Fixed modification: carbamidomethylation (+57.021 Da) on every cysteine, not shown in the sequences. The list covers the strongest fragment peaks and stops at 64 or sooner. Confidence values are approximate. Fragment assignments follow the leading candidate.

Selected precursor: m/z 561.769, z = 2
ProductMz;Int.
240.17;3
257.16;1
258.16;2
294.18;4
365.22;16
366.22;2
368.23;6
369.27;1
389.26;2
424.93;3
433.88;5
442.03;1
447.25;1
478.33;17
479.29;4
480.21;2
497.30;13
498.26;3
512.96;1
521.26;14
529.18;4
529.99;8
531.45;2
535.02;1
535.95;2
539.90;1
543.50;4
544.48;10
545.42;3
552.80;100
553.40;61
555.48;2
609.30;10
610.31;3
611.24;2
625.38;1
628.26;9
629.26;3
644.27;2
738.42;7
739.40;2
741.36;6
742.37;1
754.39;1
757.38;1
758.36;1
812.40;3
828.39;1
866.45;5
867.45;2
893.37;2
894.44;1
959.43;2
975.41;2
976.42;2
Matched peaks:
- y2 +M[Oxidation]K, 294.18
- y3 +A, 365.22
- y4 +L, 478.33
- y5 +M, 609.30
- y6 +E, 738.42
- y7 +Q, 866.45
- y7 2+, 433.88
- b2-NH3, 240.17
- b3-NH3, 368.23
- b4-NH3, 497.30
- b5-NH3, 628.26
- b6-NH3, 741.36
- b7-NH3, 812.40
- precursor-H2O 2+, 552.80
- y3 13C, 366.22
- b3-NH3 13C, 369.27
- y4 13C, 479.29
- b4-NH3 13C, 498.26
- y5 13C, 610.31
- b5-NH3 13C, 629.26
- y6 13C, 739.40
- b6-NH3 13C, 742.37
- y7 13C, 867.45
Leading candidate: QQQEMLAM[Oxidation]K
Match probability: 0.99
Modified residues: oxidation on M8; Formula: C45H79N13O16S2; Monoisotopic mass: 1121.5209 Da; Intensity explained: 61%; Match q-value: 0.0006; Residues whose order the peaks leave open: M8-K9

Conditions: Experimental condition: run type: standard; material: synthetic tryptic peptide pool. MS2 spectra: CID, acquired on Orbitrap Fusion ETD. Fragment m/z values are accurate only to about 0.5. Source: synthetic peptides.